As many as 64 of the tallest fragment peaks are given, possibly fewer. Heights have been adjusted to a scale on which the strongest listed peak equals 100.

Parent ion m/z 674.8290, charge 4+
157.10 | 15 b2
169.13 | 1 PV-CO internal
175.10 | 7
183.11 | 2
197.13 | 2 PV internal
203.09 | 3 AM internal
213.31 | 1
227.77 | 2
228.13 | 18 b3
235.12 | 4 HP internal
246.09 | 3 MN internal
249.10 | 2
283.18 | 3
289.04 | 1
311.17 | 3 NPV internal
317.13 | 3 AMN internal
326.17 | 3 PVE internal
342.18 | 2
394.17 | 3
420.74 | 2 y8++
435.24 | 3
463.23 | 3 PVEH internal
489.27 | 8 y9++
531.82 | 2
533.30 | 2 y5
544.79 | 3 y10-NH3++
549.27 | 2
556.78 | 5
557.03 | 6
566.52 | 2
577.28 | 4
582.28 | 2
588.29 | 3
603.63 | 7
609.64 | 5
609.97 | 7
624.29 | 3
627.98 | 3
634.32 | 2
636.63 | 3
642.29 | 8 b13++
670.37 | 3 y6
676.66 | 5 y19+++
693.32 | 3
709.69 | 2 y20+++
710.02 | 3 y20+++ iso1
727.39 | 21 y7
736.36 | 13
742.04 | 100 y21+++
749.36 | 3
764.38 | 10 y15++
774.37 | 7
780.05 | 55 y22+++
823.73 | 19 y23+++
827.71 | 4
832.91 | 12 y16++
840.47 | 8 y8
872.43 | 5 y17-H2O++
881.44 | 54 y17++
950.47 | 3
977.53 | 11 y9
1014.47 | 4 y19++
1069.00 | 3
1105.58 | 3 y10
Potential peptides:
* GVAMNPVEHPHGGGNHQHIGHASTVR [very high, 99%]
Elemental formula: C113H174N42O34S
Theoretical neutral mass: 2695.2898 Da
Precursor mass error: -1.1 ppm
Precursor neutral mass: 2695.287 Da

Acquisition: Taxonomy: Arabidopsis thaliana. Protease for the digest: trypsin. Instrument = Q Exactive.